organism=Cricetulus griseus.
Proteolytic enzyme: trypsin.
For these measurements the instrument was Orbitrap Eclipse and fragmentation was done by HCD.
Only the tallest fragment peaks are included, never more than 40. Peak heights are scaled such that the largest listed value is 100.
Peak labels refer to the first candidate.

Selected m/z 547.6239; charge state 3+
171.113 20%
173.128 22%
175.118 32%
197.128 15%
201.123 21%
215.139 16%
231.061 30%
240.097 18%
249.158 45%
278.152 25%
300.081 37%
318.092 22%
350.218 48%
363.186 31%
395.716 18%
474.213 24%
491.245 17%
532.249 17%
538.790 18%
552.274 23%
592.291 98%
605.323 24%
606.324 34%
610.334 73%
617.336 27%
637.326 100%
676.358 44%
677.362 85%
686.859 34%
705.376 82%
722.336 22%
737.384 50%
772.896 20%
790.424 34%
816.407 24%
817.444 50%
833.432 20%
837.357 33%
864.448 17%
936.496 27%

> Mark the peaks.
m/z 363.186: y3 +SEK
m/z 491.245: y4 +Q
m/z 592.291: y5 +T
m/z 705.376: y6 +I
m/z 833.432: y7 +Q
m/z 350.218: b3 +VLH
m/z 610.334: b5 +PY
m/z 936.496: b8 +PTQ
m/z 474.213: y4-NH3
m/z 816.407: y7-NH3
m/z 637.326: y11-H2O²⁺
m/z 790.424: b7-H2O
m/z 395.716: b7-H2O²⁺
m/z 197.128: int. IT-H2O
m/z 215.139: int. IT

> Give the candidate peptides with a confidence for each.
VLHPYPTQITQSEK (confident)

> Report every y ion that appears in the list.
y3, y4, y5, y6 and y7.

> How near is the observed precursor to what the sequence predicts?
m/z calculated: 547.6263. Resulting error: -4.3 ppm.

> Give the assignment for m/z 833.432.
m/z 833.432 = y7; the last 7 residues (QITQSEK), charge 1+.

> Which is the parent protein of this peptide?
Dolichyl-diphosphooligosaccharide--protein glycosyltransferase subunit 1 (Rpn1, G3HID0), residues 140 to 153.